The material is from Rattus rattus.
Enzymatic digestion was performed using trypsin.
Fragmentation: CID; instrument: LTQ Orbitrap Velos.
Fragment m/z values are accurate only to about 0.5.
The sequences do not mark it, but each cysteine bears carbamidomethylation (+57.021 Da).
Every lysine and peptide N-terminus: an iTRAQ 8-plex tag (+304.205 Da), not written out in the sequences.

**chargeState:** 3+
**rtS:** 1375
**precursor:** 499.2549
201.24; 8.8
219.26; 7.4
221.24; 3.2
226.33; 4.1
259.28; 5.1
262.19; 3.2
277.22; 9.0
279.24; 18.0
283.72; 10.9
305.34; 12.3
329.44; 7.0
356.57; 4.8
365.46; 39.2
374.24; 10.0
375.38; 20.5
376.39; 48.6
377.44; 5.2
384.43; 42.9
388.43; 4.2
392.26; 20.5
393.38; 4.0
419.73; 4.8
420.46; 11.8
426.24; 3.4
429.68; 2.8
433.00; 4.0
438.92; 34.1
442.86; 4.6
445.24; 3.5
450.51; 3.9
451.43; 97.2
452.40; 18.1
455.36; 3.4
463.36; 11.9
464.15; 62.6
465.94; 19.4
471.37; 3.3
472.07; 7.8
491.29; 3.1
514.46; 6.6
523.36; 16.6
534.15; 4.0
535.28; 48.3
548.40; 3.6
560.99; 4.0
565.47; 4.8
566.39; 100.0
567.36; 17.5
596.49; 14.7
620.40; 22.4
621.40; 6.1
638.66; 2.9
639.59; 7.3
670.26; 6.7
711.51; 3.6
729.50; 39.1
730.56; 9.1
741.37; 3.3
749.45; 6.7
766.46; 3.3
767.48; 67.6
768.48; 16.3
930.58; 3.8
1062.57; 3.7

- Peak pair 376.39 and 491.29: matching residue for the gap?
  The step is 114.90; aspartate (D) has residue mass 115.03 and matches it.

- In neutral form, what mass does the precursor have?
  From (m/z − 1.00728) × 3 we get 1494.743 Da.

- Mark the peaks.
  y1 +K at 451.43, y1^2+ at 226.33, y2 +D at 566.39, y2^2+ at 283.72, y3 +Y at 729.50, y3^2+ at 365.46, y4^2+ +M[Oxidation] at 438.92, y6^2+ +DE at 560.99, b1 +A at 376.39, b2 +D at 491.29, b3 +E at 620.40, b4 +M[Oxidation] at 767.48, b4^2+ at 384.43, b5 +Y at 930.58, b5^2+ at 465.94, b6^2+ +D at 523.36, y2-18 at 548.40, y3-18 at 711.51, b4-18 at 749.45, b4-18^2+ at 375.38, a2 at 463.36, b1 13C at 377.44, y1 13C at 452.40, y2 13C at 567.36, b3 13C at 621.40, y3 13C at 730.56, b4 13C at 768.48

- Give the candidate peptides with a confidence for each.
  ADEM[Oxidation]YDK
Match confidence: almost certain, 99%
Competing matches: none in contention

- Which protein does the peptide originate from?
  Mitochondrial import receptor subunit TOM70 (Tomm70, Q75Q39, Rattus norvegicus), residues 497 to 503.

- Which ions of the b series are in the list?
  b1, b2, b3, b4, b5 and b6.

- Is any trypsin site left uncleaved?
  No.

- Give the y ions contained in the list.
  y1, y2, y3, y4 and y6.